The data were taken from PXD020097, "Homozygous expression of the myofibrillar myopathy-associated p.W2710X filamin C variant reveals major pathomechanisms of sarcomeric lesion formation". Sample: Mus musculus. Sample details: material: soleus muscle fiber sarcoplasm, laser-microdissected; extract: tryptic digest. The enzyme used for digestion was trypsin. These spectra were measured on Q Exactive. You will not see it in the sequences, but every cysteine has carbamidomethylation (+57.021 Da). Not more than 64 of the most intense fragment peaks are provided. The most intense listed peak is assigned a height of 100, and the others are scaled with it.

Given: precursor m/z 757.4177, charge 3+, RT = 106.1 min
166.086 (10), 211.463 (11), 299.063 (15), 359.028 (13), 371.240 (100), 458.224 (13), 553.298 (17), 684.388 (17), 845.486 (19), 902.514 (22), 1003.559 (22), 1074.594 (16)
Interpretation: PSTATLLLEAQAATGFLVDPVR
Assignment confidence: high
Explained intensity: 82% | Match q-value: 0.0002 | Protein's organism: Mus musculus | Observed mass: 2269.231 Da
Identified fragments:
- y3, 371.240
- b5, 458.224
- b6-H2O, 553.298
- b7, 684.388
- y7, 845.486
- y8, 902.514
- y9, 1003.559
- y10, 1074.594